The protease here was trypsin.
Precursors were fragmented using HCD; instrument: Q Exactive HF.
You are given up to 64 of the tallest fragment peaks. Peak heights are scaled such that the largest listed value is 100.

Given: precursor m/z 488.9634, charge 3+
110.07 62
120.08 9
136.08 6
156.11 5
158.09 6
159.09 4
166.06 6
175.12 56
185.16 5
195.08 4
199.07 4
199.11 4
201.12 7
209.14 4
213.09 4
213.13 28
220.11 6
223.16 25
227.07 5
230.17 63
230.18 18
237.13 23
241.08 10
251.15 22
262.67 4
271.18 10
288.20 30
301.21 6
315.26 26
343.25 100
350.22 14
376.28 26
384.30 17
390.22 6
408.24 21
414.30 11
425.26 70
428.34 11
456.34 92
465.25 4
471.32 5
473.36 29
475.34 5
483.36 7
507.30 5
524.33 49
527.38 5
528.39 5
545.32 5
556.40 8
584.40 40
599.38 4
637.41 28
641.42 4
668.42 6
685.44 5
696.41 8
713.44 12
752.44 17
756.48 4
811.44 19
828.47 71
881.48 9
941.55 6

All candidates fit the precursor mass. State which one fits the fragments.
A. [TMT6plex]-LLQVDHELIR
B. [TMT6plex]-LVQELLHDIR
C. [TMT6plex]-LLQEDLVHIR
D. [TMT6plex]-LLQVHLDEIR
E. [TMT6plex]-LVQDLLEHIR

Answer: C
b and y ions matched in the spectrum: 6 for A, 3 for B, 15 for C, 6 for D and 5 for E.

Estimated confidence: 99%
Annotation: 110.07 -> H immonium, 158.09 -> y1-NH3+, 175.12 -> y1+, 209.14 -> VH-CO internal, 213.13 -> y3++, 223.16 -> HI-CO internal, 230.17 -> tag ion, 237.13 -> VH internal, 251.15 -> HI internal, 262.67 -> y4++, 271.18 -> y2-NH3+, 288.20 -> y2+, 315.26 -> a1+, 343.25 -> b1+, 350.22 -> LVH internal, 408.24 -> y3-NH3+, 425.26 -> y3+, 428.34 -> a2+, 456.34 -> b2+, 465.25 -> DLVH internal, 507.30 -> y4-NH3+, 524.33 -> y4+, 556.40 -> a3+, 584.40 -> b3+, 637.41 -> y5+, 685.44 -> a4+, 696.41 -> b4-NH3+, 713.44 -> b4+, 752.44 -> y6+, 811.44 -> b5-NH3+, 828.47 -> b5+, 881.48 -> y7+, 941.55 -> b6+